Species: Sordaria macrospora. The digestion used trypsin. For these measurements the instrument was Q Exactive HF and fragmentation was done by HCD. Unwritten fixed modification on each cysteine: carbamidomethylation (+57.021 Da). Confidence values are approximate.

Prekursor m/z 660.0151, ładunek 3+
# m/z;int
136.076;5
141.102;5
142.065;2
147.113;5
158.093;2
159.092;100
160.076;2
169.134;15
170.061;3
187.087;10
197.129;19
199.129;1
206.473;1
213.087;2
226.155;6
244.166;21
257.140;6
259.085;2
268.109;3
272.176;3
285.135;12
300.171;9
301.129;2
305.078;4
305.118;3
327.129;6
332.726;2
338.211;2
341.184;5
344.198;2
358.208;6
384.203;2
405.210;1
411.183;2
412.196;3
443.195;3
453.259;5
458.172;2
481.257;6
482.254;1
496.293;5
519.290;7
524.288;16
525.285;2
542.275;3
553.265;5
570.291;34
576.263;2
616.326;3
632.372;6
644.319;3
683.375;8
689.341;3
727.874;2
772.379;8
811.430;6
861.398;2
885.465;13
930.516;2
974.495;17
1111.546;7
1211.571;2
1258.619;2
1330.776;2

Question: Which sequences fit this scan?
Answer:
  (-17.03)-QILWPVFHYQIPDNPK	0.99

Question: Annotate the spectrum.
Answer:
136.076: immonium Y
147.113: y_1+
159.092: immonium W
197.129: a_2+
213.087: int. PD
226.155: y_2-H2O+
244.166: y_2+
257.140: int. FH-CO
272.176: int. LW-CO
285.135: int. FH
300.171: int. LW
301.129: int. HY
327.129: int. PDN
338.211: b_3+
341.184: y_3-NH3+
344.198: int. PVF
358.208: y_3+
384.203: int. VFH
405.210: int. YQI
481.257: int. PVFH
496.293: a_4+
524.288: b_4+
542.275: int. HYQI
553.265: y_5-NH3+
570.291: y_5+
644.319: int. PVFHY
683.375: y_6+
727.874: y_12++
772.379: int. PVFHYQ
811.430: y_7+
974.495: y_8+
1111.546: y_9+
1258.619: y_10+

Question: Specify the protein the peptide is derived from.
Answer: Uncharacterized protein (SMACR_01474, A0A8S8ZUC3), residues 242 to 257.